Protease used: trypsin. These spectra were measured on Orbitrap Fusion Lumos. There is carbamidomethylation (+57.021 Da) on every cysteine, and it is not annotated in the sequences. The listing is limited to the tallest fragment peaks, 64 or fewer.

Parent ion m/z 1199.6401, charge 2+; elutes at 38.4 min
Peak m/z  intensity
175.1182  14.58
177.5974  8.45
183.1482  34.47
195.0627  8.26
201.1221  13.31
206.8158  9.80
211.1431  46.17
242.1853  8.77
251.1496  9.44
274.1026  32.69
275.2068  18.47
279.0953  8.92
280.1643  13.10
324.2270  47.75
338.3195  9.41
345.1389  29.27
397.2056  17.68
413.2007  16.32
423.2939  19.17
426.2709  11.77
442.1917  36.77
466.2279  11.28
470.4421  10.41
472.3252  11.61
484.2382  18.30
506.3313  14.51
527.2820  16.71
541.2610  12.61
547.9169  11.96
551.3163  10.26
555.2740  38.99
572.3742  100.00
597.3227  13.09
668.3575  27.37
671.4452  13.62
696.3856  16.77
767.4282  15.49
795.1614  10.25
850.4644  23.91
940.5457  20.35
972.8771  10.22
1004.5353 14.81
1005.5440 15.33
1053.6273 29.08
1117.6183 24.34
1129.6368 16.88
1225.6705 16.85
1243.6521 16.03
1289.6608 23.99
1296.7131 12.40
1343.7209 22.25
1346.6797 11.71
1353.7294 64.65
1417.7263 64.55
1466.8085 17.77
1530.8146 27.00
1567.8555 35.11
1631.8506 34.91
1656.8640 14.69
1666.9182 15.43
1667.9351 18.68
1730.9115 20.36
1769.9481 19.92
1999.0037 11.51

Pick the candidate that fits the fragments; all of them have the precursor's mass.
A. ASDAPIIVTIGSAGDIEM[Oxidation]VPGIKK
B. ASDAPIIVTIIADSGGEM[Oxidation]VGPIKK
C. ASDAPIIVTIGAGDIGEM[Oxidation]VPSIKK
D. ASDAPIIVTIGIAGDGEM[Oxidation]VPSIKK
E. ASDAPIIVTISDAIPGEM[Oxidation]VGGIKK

C, sequence ASDAPIIVTIGAGDIGEM[Oxidation]VPSIKK.

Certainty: confident, 99%
Labelled peaks: 274.1026 -> b3; 275.2068 -> y2; 324.2270 -> int. PII; 345.1389 -> b4; 397.2056 -> int. DAPI; 423.2939 -> int. PIIV; 426.2709 -> int. PSIK; 442.1917 -> b5; 527.2820 -> a6; 555.2740 -> b6; 572.3742 -> y5; 668.3575 -> b7; 671.4452 -> y6; 767.4282 -> b8; 850.4644 -> b9-H2O; 940.5457 -> y9-CH4SO; 1004.5353 -> y9; 1005.5440 -> y9+i; 1053.6273 -> y10-CH4SO; 1117.6183 -> y10; 1225.6705 -> y12-CH4SO; 1289.6608 -> y12; 1296.7131 -> y13-CH4SO; 1353.7294 -> y14-CH4SO; 1417.7263 -> y14; 1466.8085 -> y15-CH4SO; 1530.8146 -> y15; 1567.8555 -> y16-CH4SO; 1631.8506 -> y16; 1666.9182 -> y17-CH4SO; 1667.9351 -> y17-CH4SO+i; 1730.9115 -> y17